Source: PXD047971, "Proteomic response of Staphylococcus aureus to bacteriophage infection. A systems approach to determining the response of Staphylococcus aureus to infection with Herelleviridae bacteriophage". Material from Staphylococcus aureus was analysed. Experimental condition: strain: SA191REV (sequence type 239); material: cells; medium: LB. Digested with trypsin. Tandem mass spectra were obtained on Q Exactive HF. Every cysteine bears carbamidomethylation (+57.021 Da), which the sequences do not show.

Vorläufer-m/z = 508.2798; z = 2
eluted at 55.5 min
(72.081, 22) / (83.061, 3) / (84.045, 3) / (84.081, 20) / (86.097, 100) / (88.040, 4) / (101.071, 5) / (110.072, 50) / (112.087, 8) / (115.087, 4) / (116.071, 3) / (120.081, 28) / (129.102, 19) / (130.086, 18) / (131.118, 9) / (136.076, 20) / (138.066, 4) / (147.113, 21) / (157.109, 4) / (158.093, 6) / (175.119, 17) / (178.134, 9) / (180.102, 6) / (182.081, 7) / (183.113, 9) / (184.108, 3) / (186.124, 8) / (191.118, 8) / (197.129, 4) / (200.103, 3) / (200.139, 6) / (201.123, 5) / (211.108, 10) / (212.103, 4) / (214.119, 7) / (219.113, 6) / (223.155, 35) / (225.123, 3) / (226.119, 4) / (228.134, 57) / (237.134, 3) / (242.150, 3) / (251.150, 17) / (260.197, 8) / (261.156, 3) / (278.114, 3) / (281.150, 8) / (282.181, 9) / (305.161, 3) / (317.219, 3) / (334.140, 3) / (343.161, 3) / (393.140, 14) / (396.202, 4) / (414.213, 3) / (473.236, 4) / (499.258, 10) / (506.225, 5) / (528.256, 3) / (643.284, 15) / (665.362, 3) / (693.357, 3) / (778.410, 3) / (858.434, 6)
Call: HIYNDILK - 99%
Mods: none
Monoisotopic mass: 1014.5498 Da
Share of listed intensity explained: 51%
Bond coverage: 6 of 7
Measured neutral mass: 1014.545 Da
Assigned peaks: 86.10 -> immonium L/I, 110.07 -> immonium H, 223.16 -> a2+, 147.11 -> y1+, 84.08 -> immonium K-NH3, 136.08 -> immonium Y, 129.10 -> y1-H2O+, 130.09 -> y1-NH3+, 251.15 -> b2+, 643.28 -> b5+, 393.14 -> int. YND, 260.20 -> y2+, 506.23 -> int. IYND, 88.04 -> immonium D, 396.20 -> b3-H2O+, 278.11 -> int. YN, 528.26 -> b4+, 414.21 -> b3+, 343.16 -> int. NDI